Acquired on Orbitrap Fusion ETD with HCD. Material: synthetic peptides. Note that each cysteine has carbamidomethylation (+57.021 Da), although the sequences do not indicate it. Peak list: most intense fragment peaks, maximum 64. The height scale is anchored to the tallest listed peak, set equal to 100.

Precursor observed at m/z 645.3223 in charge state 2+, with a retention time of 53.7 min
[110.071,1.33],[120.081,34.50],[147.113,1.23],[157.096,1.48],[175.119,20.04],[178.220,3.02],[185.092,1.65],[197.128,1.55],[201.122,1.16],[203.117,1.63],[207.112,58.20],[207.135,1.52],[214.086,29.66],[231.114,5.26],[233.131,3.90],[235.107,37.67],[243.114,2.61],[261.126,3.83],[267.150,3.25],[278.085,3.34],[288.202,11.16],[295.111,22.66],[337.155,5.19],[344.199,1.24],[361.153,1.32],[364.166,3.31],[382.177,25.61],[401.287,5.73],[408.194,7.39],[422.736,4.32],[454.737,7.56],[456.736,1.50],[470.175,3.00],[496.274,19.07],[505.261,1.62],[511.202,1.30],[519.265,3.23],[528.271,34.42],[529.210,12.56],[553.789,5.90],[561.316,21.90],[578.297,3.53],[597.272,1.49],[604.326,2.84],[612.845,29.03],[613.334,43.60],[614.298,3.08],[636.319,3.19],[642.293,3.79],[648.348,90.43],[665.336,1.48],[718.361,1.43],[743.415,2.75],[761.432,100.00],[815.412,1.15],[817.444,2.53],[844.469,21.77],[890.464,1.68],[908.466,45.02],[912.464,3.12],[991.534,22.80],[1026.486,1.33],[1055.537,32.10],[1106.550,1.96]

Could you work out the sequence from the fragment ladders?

For precursor m/z 645.3223 and charge 2+: neutral mass 1288.630 Da.

We read the y series from the C-terminus, starting from water plus a proton (19.018):
y1 175.119: +156.101 = R
y2 288.202: +113.083 = L/I
y3 401.287: +113.085 = L/I
y4 561.316: +160.029 = C(+57.02)
y5 648.348: +87.032 = S
y6 761.432: +113.084 = L/I
y7 908.466: +147.034 = M(+15.99)
y8 1055.537: +147.071 = F
Last y ion to MH+: 234.10 = a mass that would fit A + Y, or F + S, or H + P

Reading from the N-terminal end, the b series starts at a proton (1.007):
b2 235.107: +234.100 = a mass that would fit A + Y, or F + S, or H + P
b3 382.177: +147.070 = F
b4 529.210: +147.033 = M(+15.99)
b5 642.293: +113.083 = L/I

From these steps alone: {234.100}FM[+15.9949]LSCLLR. Each L may be isoleucine.

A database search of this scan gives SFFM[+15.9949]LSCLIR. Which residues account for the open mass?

- SF: calculated 234.100, observed 234.100
Calculated mass 1288.631 Da; observed 1288.630 Da.

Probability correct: 99%
Peak labels: 761.432 -> y6+, 648.348 -> y5+, 207.112 -> a2+, 908.466 -> y7+, 235.107 -> b2+, 120.081 -> imm(F), 528.271 -> y8++, 1055.537 -> y8+, 382.177 -> b3+, 991.534 -> y8-CH4SO+, 295.111 -> internal FM[+15.9949], 561.316 -> y4+, 844.469 -> y7-CH4SO+, 175.119 -> y1+, 496.274 -> y8-CH4SO++, 529.210 -> b4+, 288.202 -> y2+, 454.737 -> y7++, 408.194 -> internal FM[+15.9949]L, 401.287 -> y3+, 422.736 -> y7-CH4SO++, 233.131 -> internal M[+15.9949]L-CO, 261.126 -> internal M[+15.9949]L, 642.293 -> b5+, 578.297 -> b5-CH4SO+, 364.166 -> b3-H2O+, 519.265 -> y8-H2O++, 636.319 -> p-H2O++, 614.298 -> a5+, 743.415 -> y6-H2O+, 890.464 -> y7-H2O+, 665.336 -> b6-CH4SO+, 361.153 -> internal LSC, 511.202 -> b4-H2O+, 201.122 -> internal LS